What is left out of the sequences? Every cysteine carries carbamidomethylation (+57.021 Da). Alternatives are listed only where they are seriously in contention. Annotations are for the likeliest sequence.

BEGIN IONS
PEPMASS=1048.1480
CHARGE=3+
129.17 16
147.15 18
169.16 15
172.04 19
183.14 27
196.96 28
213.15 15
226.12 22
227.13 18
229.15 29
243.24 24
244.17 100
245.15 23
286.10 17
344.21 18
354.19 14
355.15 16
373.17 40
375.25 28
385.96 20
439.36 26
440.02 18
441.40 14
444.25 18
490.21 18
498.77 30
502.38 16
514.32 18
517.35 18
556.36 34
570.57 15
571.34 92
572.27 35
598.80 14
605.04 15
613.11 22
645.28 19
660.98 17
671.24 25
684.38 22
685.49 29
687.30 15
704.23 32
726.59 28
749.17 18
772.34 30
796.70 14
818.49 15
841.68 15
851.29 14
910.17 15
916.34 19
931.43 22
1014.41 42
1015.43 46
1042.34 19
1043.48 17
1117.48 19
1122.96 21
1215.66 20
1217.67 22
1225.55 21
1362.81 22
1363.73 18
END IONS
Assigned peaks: 129.17 y1-H2O, 147.15 y1, 172.04 b2, 226.12 b3-NH3 or y2-H2O, 243.24 b3, 244.17 y2, 344.21 b4, 373.17 a5, 375.25 y3, 556.36 b11++, 571.34 y5, 572.27 y5 iso1, 684.38 y6, 704.23 b8-H3PO4, 916.34 b10-H3PO4, 1014.41 b10, 1015.43 prec-H3PO4+++, 1042.34 prec-H2O+++, 1215.66 y11, 1362.81 y12, 1363.73 y12 iso1
Possible identities:
- NGATGPHS[Phospho]PDPLLDEQAFGDLMDLPVMPK, good, 85%
- NGAT[Phospho]GPHSPDPLLDEQAFGDLMDLPVMPK, speculative, 5%
Molecular formula: C134H209N34O47PS2
Error: +1.1 ppm
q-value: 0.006
Protein: CDC42 effector protein (Rho GTPase binding) 4 (Predicted), isoform CRA_a (Cdc42ep4, A0A8I5Y758)
Position in protein: 158-186
Protein's organism: Rattus norvegicus
Stretches of unproven order: N1-G2, G5-D10, L12-A17, G19-D23, P25-V26

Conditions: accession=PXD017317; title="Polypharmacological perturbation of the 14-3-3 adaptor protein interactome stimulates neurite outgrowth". Sample: Rattus norvegicus. Experimental condition: material: cortical neuron lysate; time: 7 days in vitro; extract: GST-14-3-3 epsilon pull-down. Proteins were cut into peptides with trypsin. Instrument for these spectra: Orbitrap Fusion. MS2 resolution: low (0.5 m/z tolerance).